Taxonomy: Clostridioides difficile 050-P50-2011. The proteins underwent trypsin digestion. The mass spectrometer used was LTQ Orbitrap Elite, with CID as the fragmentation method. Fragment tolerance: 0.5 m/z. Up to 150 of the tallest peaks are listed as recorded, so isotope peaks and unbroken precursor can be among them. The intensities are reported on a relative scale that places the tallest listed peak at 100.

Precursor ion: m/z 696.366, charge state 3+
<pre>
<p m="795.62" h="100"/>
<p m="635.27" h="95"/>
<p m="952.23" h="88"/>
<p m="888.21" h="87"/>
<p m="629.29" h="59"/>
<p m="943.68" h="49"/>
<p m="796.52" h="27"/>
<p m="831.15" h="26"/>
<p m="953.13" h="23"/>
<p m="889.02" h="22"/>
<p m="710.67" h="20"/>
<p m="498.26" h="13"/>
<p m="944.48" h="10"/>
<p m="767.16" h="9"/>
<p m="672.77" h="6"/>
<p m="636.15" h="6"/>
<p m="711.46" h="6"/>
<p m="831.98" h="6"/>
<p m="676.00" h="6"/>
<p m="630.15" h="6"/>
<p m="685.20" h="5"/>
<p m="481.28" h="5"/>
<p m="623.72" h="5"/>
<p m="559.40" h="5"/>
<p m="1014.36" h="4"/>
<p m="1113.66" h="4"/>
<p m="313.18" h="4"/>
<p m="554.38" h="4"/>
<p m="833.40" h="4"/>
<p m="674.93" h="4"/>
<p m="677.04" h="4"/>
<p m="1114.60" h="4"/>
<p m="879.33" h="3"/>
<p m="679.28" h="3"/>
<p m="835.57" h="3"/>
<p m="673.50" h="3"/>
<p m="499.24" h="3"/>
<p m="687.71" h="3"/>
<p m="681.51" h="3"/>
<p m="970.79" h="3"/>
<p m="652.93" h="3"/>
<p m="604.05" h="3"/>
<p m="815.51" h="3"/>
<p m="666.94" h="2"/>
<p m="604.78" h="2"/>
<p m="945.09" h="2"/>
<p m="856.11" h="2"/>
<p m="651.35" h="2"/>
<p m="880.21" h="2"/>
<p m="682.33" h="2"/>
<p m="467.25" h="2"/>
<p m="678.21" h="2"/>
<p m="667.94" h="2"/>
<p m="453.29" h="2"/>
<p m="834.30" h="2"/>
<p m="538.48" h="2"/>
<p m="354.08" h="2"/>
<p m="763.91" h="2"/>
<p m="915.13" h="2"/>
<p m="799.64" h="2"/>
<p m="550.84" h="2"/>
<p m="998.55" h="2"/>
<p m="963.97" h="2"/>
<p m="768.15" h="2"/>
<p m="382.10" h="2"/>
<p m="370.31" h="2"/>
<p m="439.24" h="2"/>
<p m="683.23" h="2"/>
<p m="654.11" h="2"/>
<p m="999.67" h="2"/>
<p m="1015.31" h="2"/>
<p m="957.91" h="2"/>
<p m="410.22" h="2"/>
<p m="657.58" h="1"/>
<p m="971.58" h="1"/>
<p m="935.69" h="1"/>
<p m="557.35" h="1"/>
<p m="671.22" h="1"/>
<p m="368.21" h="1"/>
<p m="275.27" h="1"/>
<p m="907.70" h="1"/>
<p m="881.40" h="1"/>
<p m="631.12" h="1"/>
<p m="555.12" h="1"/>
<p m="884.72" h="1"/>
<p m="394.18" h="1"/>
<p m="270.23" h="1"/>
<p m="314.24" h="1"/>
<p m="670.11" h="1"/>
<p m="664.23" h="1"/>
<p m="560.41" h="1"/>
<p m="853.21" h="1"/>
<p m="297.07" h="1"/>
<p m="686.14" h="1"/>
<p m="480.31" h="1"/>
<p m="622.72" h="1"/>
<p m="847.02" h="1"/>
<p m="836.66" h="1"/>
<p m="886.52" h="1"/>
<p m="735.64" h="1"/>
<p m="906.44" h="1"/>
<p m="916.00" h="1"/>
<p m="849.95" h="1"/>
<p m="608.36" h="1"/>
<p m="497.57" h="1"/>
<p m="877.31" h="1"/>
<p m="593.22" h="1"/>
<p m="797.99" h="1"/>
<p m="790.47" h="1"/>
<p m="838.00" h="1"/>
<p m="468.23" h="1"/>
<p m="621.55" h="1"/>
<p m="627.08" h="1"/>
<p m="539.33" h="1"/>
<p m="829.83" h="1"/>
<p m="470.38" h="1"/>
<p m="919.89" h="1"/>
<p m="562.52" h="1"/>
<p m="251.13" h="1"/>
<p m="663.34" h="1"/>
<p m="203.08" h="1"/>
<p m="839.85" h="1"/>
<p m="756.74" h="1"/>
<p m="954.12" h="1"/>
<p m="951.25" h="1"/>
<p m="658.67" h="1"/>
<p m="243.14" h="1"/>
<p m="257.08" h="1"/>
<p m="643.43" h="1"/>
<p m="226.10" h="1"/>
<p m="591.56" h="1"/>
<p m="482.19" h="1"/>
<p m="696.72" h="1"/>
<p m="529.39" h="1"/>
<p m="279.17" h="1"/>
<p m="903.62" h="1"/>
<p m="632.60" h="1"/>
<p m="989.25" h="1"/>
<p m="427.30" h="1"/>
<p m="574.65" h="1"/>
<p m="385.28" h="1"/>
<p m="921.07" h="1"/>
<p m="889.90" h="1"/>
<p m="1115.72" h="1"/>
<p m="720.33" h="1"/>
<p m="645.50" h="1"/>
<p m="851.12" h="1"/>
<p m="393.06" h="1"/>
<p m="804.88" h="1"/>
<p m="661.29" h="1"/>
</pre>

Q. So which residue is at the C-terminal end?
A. Lysine, i.e. K.

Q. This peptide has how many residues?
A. Residues: 19.

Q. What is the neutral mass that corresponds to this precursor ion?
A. Neutral mass = 3 × (m/z − 1.00728) = 2086.076 Da.

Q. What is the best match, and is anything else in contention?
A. AIQNAGINVVNLLM(ox)DDDKK (99%)

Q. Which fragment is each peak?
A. 313.18 b3, 481.28 b5-NH3, 482.19 b5-NH3 isotope, 498.26 b5, 499.24 b5 isotope, 604.05 y10++, 635.27 y17+++, 651.35 b7-NH3, 710.67 y12++, 767.16 y13++ or y6, 795.62 y14++, 831.15 y15++, 888.21 y16++, 952.23 y17++

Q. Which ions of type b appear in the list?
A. b3 and b5.

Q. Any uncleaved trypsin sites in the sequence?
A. The peptide has 1, after K18.

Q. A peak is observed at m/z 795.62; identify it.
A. m/z 795.62 is assigned as y14++, that is, the last 14 residues (GINVVNLLMDDDKK), charge 2+.